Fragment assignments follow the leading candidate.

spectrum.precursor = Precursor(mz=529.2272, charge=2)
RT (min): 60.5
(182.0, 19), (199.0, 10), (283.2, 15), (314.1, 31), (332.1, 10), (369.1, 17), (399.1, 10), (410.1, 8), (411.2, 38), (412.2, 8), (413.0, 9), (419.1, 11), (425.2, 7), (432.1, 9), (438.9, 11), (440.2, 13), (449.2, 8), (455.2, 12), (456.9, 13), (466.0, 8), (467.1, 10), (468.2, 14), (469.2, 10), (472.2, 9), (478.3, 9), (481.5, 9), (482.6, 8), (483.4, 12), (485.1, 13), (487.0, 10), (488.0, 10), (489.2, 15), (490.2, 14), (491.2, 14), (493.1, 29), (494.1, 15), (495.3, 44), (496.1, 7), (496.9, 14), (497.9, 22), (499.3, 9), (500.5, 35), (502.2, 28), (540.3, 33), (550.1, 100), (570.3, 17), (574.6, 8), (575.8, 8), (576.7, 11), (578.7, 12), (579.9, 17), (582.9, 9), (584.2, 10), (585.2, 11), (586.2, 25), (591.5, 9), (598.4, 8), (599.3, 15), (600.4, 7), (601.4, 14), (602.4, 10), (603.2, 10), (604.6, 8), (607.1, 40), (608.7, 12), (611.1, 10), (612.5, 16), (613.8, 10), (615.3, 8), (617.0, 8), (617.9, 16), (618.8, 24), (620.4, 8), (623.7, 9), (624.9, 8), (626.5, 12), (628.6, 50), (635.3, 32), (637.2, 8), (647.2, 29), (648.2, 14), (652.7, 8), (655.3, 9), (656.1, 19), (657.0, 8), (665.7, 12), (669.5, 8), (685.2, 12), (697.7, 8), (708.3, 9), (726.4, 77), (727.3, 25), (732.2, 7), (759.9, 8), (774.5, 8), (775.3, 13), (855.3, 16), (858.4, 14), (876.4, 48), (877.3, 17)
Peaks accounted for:
y1 182.0
y2 283.2
y3 411.2
y4 540.3
y5 726.4
y6 855.3
b3 332.1
b5 647.2
b6 775.3
b7 876.4
b3-18 314.1
b7-18 858.4
y3 isotope 412.2
b5 isotope 648.2
y5 isotope 727.3
b7 isotope 877.3
Matches:
1. DSEWEKTY - very high, 99%
Precursor error: -0.1 ppm
Explained intensity: 25%
Backbone bonds with an ion: 6 of 7
From protein: Fatty acid synthase subunit beta (fas1, Q9UUG0)
Taxon: Schizosaccharomyces pombe
Neutral mass: 1056.440 Da

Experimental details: The sample was obtained from Schizosaccharomyces pombe OY26. The study compares proteases alternative to trypsin (elastase, AspN, GluC, chymotrypsin, proteinase K), alone or in sequential digestion with trypsin, for protein identification and sequence coverage in fission yeast whole cell lysates. The runs deposited here are replicate digests of one lysate with AspN or GluC. Sample conditions: strain: oy26; material: whole cell lysate; extract: in-gel digest with AspN. Protein digestion was performed with Asp-N. The measurements used LTQ Orbitrap Elite as the mass spectrometer and CID for fragmentation. Fragment tolerance: 0.5 m/z.